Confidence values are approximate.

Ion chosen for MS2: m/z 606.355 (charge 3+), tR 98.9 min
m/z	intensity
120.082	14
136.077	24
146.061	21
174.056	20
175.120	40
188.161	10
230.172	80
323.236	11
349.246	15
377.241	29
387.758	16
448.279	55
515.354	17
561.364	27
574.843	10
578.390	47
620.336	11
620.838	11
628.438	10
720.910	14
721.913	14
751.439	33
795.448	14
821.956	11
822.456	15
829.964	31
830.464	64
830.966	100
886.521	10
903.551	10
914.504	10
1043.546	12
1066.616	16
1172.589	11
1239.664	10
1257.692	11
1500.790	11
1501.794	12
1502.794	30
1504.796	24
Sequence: [TMT6plex]-FALW[Trp->Kynurenin]YEEIK[TMT6plex]R
Reliability: 0.90
Close rivals: none
Bond coverage: 8 of 9 | Source protein: Adenylosuccinate lyase (Dhaf_1473, B8FP00) | Species: Desulfitobacterium hafniense
Interpreted peaks:
120.082	14	F immonium
136.077	24	Y immonium
146.061	21	?
174.056	20	?
175.120	40	y1
188.161	10	?
230.172	80	whole tag
323.236	11	y3^2+
349.246	15	a1
377.241	29	b1
387.758	16	y4^2+
448.279	55	b2
515.354	17	y2-NH3
561.364	27	b3
574.843	10	?
578.390	47	?
620.336	11	y7-NH3^2+
620.838	11	y7-NH3^2+ iso1
628.438	10	y3-NH3
720.910	14	y9^2+
721.913	14	?
751.439	33	b4
795.448	14	?
821.956	11	?
822.456	15	?
829.964	31	?
830.464	64	?
830.966	100	?
886.521	10	y5-NH3
903.551	10	y5
914.504	10	b5
1043.546	12	b6
1066.616	16	y6
1172.589	11	b7
1239.664	10	y7-NH3
1257.692	11	?
1500.790	11	?
1501.794	12	?
1502.794	30	?
1504.796	24	?

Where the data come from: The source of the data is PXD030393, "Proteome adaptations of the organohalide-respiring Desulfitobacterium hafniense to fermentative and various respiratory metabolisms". Material from Desulfitobacterium hafniense DCB-2 was analysed. Digestion enzyme: trypsin. Note that the data were acquired on Orbitrap Fusion Lumos with HCD fragmentation.